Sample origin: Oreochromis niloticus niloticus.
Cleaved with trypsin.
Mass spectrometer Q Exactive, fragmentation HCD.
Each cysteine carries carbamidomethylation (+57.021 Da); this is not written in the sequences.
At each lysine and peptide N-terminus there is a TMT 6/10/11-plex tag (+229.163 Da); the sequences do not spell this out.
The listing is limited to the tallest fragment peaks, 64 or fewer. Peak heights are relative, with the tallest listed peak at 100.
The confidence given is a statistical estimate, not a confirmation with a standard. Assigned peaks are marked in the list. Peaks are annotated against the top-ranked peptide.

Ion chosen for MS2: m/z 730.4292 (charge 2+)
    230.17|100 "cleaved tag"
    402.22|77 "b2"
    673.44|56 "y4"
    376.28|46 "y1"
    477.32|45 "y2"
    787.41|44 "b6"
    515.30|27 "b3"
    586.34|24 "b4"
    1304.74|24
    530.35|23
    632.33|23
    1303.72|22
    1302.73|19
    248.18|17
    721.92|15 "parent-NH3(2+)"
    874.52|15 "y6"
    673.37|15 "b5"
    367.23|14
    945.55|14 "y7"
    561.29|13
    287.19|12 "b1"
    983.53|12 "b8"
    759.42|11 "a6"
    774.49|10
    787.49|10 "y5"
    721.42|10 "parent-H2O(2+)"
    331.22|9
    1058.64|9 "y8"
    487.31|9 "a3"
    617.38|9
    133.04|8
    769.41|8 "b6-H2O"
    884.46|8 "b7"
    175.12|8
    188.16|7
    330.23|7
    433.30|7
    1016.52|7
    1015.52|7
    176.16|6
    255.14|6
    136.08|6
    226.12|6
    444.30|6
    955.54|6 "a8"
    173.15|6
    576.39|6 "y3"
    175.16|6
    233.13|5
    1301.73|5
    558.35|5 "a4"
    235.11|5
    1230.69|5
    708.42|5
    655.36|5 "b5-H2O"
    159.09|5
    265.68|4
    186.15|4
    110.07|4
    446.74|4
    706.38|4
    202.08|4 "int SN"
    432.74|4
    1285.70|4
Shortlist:
- GDIASNPVTK | 99%
Formula: C58[13C]8H112N14[15N]2O20 | Theoretical neutral mass: 1458.8448 Da | Precursor mass error: -0.6 ppm | Share of listed intensity explained: 64% | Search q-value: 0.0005 | Precursor neutral mass: 1458.844 Da